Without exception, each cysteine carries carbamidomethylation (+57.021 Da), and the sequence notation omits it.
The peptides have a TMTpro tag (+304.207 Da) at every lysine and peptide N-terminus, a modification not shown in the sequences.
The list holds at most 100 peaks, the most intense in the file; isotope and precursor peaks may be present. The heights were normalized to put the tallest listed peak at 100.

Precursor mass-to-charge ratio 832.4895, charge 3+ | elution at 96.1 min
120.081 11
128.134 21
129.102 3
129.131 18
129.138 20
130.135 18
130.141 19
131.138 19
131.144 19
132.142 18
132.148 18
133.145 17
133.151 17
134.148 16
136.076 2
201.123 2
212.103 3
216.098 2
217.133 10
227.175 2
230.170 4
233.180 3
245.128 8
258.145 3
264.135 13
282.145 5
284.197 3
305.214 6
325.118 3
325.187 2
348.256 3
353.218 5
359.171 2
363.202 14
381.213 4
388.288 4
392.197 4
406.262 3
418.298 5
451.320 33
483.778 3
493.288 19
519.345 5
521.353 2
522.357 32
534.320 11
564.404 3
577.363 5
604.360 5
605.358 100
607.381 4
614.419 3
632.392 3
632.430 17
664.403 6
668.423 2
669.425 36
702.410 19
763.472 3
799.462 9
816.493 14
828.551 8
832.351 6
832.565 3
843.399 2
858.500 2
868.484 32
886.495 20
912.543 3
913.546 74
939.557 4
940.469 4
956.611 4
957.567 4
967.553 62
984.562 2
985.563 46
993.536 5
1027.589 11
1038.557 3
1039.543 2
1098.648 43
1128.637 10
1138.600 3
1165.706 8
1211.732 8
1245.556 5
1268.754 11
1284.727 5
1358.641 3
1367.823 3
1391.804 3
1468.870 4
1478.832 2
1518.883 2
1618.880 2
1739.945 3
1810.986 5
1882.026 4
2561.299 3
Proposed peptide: TQAPPSVILGVTNPFFAK
Confidence: 99%
Mods: only the fixed ones
Calculated monoisotopic mass: 2494.4445 Da
Precursor error: +0.9 ppm
Bonds covered: 17 of 17
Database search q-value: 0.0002
Species: Rattus norvegicus
Precursor neutral mass: 2494.447 Da
Order not fixed by the main ion series: none
Peak assignments: 120.08 is Imm-F, 128.13 is reporter ion, 129.13 is reporter ion, 129.14 is reporter ion, 130.14 is reporter ion, 130.14 is reporter ion, 131.14 is reporter ion, 131.14 is reporter ion, 132.14 is reporter ion, 132.15 is reporter ion, 133.15 is reporter ion, 133.15 is reporter ion, 134.15 is reporter ion, 201.12 is int. VT, 212.10 is int. NP, 216.10 is int. TN, 217.13 is int. PF-CO, 227.18 is int. IL, 245.13 is int. PF, 258.15 is int. GVT, 264.14 is int. PPS-H2O, 282.15 is int. PPS, 284.20 is int. ILG, 305.21 is whole tag, 359.17 is int. NPF, 381.21 is int. PPSV, 392.20 is int. PFF, 406.26 is b1, 451.32 is y1, 522.36 is y2, 534.32 is b2, 577.36 is a3, 605.36 is b3, 607.38 is int. PPSVIL, 669.43 is y3, 702.41 is b4, 799.46 is b5, 816.49 is y4, 858.50 is a6, 868.48 is b6-H2O, 886.50 is b6, 913.55 is y5, 957.57 is a7, 967.55 is b7-H2O, 985.56 is b7, 1027.59 is y6, 1098.65 is b8, 1128.64 is y7, 1211.73 is b9, 1268.75 is b10, 1284.73 is y9, 1367.82 is b11, 1468.87 is b12

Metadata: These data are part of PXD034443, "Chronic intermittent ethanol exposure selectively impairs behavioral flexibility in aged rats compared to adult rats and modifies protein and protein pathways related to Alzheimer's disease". The sample material stems from Rattus norvegicus. Experimental condition: material: hippocampus; time: aged (70 weeks old at start); tmt mix: ethanol gavage and water gavage rats; fraction: 23. Enzyme used for proteolysis: trypsin. Instrument of acquisition: Q Exactive HF.